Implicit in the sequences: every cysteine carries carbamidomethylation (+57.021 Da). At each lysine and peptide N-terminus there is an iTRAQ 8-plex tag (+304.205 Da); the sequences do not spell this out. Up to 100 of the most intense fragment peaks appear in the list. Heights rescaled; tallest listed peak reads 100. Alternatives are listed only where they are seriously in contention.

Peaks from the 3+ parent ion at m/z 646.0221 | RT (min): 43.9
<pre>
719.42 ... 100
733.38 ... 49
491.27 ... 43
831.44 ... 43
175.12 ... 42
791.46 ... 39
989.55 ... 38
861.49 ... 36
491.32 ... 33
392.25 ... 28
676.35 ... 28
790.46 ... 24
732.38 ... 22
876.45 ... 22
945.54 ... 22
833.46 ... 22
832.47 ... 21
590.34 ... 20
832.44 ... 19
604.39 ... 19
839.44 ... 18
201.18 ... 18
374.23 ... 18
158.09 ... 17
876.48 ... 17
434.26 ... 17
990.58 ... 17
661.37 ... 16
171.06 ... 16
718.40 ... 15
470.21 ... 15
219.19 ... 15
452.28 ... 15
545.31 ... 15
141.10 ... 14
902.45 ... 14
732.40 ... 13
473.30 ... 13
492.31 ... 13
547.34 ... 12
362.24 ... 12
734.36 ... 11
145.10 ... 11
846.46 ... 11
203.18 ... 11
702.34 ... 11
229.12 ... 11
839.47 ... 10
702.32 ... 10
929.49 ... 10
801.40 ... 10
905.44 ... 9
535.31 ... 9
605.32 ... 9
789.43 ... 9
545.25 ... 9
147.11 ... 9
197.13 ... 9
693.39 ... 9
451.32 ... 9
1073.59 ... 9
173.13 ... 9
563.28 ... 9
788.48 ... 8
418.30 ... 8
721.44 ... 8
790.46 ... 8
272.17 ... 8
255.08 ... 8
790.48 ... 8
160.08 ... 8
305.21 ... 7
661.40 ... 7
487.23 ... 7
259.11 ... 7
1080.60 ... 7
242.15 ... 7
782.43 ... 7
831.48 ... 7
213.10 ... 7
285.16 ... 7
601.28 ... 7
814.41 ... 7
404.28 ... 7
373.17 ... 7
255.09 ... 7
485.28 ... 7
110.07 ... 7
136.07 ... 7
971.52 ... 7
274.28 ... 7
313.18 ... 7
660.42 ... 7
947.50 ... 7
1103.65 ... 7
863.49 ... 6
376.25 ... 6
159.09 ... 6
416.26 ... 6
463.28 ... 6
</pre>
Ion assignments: 158.09 = y1-NH3; 175.12 = y1; 362.24 = b1; 416.26 = y3; 463.28 = a2; 491.27 = b2; 545.31 = y4; 590.34 = b3; 676.35 = y5; 718.40 = b5; 789.43 = y6; 846.46 = b6; 876.45 = y7; 929.49 = b7-H2O; 947.50 = b7; 971.52 = y8-H2O; 989.55 = y8
Candidate: GEVAGQTLSLMEQLR - 0.99
Chemical formula: C75[13C]7H142N23[15N]O27S; Calculated mass: 1935.0402 Da; Mass error: +2.2 ppm; Share of listed intensity explained: 21%; Bond coverage: 12 of 14; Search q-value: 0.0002; Organism: Mus musculus; Measured neutral mass: 1935.044 Da; Order not shown by the fragments: A4-G5, Q13-L14
Probable second peptide in the scan: ELLQQISAFDNVPR (3+, m/z 645.35): 272.17 = y2; 485.28 = y4; 547.34 = b2; 660.42 = b3; 788.48 = b4; 905.44 = y8

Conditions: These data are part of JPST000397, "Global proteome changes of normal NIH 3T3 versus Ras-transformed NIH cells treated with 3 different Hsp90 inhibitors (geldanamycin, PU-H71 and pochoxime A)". The sample analysed here came from Mus musculus. Experimental condition: material: cultured fibroblast cells; time: 24 h treatment; medium: DMEM with 10% fetal bovine serum; mixed in run: normal NIH-3T3 and Ras-transformed NIH-3T3 cells treated with vehicle (DMSO), geldanamycin, PU-H71 or pochoxime A. Proteolysis was carried out with trypsin. Recorded on TripleTOF 5600.